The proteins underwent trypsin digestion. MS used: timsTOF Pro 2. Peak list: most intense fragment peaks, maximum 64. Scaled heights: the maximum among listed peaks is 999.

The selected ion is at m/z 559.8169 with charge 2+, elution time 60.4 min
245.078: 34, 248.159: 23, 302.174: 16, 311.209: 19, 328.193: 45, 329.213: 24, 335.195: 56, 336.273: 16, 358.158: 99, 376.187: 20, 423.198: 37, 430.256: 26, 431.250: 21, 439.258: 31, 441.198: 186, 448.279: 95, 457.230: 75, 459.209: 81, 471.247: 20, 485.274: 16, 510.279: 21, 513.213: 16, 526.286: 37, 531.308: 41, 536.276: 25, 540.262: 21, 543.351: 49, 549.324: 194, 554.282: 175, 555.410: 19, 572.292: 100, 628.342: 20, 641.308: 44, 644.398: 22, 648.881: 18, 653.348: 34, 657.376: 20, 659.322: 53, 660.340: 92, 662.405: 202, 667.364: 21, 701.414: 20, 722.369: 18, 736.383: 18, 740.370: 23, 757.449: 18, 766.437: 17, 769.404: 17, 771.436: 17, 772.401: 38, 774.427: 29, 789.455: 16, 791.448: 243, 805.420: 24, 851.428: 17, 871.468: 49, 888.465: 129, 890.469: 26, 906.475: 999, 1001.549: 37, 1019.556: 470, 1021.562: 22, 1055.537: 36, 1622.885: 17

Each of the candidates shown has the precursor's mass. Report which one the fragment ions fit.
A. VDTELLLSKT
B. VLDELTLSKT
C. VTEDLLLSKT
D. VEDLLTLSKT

Answer: B, VLDELTLSKT. Number of matched b and y ions: 6 for A, 12 for B, 6 for C and 9 for D.

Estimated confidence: high, 99%
Ion assignments:
y8	906.48
y9	1019.56
y7	791.45
y6	662.41
y5	549.32
y8-H2O	888.47
internal-LDE	358.16
y4	448.28
internal-DELT	459.21
b4	457.23
y3	335.20
b8	871.47
b3	328.19
y5-H2O	531.31
y9-H2O	1001.55
b6-H2O	653.35
internal-DE	245.08
y7-NH3	774.43
y2	248.16
y6-H2O	644.40
y9^2+	510.28
y4-NH3	431.25
internal-LDEL	471.25
b7-H2O	766.44